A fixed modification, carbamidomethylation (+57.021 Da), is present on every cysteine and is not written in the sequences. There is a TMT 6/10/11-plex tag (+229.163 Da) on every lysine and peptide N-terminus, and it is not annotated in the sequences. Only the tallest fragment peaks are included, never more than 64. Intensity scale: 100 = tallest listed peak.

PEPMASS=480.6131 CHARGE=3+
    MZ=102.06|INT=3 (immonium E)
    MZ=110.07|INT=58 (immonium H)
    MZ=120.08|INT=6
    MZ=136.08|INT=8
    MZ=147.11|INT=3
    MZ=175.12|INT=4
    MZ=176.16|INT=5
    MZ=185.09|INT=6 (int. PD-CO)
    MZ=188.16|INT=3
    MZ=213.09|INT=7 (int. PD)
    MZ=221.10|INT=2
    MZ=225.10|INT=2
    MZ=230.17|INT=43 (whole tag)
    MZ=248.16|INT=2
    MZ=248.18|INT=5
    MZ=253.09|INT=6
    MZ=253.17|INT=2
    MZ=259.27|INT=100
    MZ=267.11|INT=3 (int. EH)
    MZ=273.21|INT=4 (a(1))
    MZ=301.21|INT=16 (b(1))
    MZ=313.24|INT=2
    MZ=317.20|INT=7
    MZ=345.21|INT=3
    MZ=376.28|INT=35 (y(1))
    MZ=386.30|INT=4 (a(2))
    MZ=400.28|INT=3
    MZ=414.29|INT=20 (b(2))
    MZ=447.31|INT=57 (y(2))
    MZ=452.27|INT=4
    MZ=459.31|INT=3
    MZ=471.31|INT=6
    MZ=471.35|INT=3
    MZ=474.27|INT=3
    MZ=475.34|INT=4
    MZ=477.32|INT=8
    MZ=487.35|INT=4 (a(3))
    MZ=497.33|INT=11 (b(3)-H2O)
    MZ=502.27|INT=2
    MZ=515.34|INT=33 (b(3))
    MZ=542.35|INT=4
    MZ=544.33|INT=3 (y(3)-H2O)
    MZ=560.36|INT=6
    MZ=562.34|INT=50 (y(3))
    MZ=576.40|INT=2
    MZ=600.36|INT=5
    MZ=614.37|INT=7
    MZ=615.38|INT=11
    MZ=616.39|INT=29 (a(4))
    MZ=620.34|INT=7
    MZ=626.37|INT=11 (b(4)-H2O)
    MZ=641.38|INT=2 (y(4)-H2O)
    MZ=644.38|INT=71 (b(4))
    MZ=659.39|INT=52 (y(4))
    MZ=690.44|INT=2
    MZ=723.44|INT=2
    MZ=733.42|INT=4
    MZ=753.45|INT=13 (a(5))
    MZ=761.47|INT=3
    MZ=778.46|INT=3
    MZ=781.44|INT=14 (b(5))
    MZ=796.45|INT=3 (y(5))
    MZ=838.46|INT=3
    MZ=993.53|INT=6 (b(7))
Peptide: ALTEHPDAK
Reliability: almost certain, 99%
Molecular formula: C58[13C]8H108N14[15N]2O19; Precursor error: -0.8 ppm; Backbone bonds with an ion: 8 of 8; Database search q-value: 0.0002; From protein: Arginine decarboxylase (speA, P21885); Location: 154-162; Species: Bacillus subtilis; Order not fixed by the main ion series: none

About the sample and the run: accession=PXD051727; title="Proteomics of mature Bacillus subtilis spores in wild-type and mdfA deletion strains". The sample was sourced from Bacillus subtilis PY79. The sample: strain: PY79; material: mature spores; extract: high pH reversed-phase peptide fraction; fraction: 2. Proteins were proteolysed with trypsin. The instrument was Orbitrap Fusion.